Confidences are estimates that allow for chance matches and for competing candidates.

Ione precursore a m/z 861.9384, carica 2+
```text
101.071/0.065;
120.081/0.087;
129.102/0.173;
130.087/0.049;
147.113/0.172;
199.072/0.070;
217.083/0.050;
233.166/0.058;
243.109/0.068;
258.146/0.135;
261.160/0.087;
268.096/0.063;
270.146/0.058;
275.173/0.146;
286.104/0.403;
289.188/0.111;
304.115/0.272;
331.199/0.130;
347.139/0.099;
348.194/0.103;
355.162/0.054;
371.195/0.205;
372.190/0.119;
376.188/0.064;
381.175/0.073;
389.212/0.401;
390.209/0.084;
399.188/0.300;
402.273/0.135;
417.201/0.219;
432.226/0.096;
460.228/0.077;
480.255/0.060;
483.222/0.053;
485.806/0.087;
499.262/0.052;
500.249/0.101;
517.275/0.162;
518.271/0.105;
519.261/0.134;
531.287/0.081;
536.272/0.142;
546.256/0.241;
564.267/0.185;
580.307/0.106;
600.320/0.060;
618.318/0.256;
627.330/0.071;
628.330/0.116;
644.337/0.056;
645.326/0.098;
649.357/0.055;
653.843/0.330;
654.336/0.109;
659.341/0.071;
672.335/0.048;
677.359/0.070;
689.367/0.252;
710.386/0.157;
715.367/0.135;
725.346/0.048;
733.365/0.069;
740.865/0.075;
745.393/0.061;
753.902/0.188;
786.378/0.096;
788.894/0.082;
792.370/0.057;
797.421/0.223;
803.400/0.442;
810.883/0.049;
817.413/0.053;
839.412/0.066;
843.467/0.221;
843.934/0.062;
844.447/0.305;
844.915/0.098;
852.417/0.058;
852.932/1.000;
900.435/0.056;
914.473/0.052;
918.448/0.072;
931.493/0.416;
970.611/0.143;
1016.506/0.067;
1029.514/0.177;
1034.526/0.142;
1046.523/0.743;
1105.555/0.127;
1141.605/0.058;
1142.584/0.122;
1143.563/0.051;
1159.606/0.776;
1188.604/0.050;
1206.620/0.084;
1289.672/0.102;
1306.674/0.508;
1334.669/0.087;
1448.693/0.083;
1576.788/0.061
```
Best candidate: ESSLFLDKNATQNQK, 0.99
Chemical formula: C73H119N21O27
Monoisotopic mass: 1721.8584 Da
Error: +2.2 ppm
Cleavages seen: 14 of 14
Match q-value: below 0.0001
Protein match: Aminopeptidase N (Celly_0857, F0RD02)
Position in protein: 295-309
Taxon: Cellulophaga lytica
Observed mass: 1721.862 Da
Order not shown by the fragments: none
Peak labels:
- 147.113: y1+
- 275.173: y2+
- 389.212: y3+
- 517.275: y4+
- 618.318: y5+
- 689.367: y6+
- 803.400: y7+
- 931.493: y8+
- 1046.523: y9+
- 1159.606: y10+
- 580.307: y10++
- 1306.674: y11+
- 653.843: y11++
- 710.386: y12++
- 753.902: y13++
- 797.421: y14++
- 217.083: b2+
- 304.115: b3+
- 417.201: b4+
- 564.267: b5+
- 677.359: b6+
- 792.370: b7+
- 1034.526: b9+
- 1105.555: b10+
- 1206.620: b11+
- 1334.669: b12+
- 1448.693: b13+
- 1576.788: b14+
- 788.894: b14++
- 129.102: y1-H2O+
- 130.087: y1-NH3+
- 258.146: y2-NH3+
- 372.190: y3-NH3+
- 499.262: y4-H2O+
- 500.249: y4-NH3+
- 600.320: y5-H2O+
- 672.335: y6-NH3+
- 786.378: y7-NH3+
- 914.473: y8-NH3+
- 1029.514: y9-NH3+
- 1141.605: y10-H2O+
- 1142.584: y10-NH3+
- 1289.672: y11-NH3+
- 645.326: y11-NH3++
- 745.393: y13-NH3++
- 199.072: b2-H2O+
- 286.104: b3-H2O+
- 399.188: b4-H2O+
- 546.256: b5-H2O+
- 659.341: b6-H2O+
- 1016.506: b9-H2O+
- 1188.604: b11-H2O+
- 536.272: a5+
- 649.357: a6+
- 852.932: parent-H2O++
- 233.166: internal-LF-CO
- 243.109: internal-QN
- 261.160: internal-LF
- 348.194: internal-SLF
- 376.188: internal-FLD
- 101.071: Imm-Q
- 120.081: Imm-F

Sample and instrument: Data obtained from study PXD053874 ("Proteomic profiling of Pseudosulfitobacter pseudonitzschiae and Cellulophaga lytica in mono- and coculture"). Organisms in this study: Cellulophaga lytica and Pseudosulfitobacter pseudonitzschiae. Sample conditions: material: cells from agar colonies; medium: RMAR agar (1.2% agar). Digestion protease: trypsin. Mass spectrometer Orbitrap Exploris 480, fragmentation HCD.